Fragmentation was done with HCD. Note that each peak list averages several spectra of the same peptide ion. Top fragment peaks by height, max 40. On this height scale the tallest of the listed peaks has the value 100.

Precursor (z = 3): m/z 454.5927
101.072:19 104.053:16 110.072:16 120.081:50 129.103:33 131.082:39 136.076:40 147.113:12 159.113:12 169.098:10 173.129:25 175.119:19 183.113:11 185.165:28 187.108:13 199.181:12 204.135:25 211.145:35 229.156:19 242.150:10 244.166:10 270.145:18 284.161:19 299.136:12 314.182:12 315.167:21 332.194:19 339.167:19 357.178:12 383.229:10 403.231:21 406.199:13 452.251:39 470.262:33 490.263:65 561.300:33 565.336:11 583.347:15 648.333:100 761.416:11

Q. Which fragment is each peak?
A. y(1) = 147.113; y(2) = 204.135; y(3) = 332.194; y(4) = 403.231; y(5) = 490.263; y(6) = 561.300; y(7) = 648.333; y(8) = 761.416; y(1)-H2O = 129.103; y(2)-NH3 = 187.108; y(3)-H2O = 314.182; y(3)-NH3 = 315.167; b(2)-H2O = 183.113; b(4)-H2O = 383.229; b(5)-H2O = 470.262; b(6)-H2O = 583.347; a(2) = 173.129; imm. Q = 101.072

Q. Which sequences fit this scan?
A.
  ISVTSLISASAQGK [99%]

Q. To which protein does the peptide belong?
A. USG-1 protein (usg, P08390), residues 153 to 166.

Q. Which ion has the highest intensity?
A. Ion: y(7). m/z: 648.333. Corresponds to the last 7 residues (SASAQGK), charge 1+.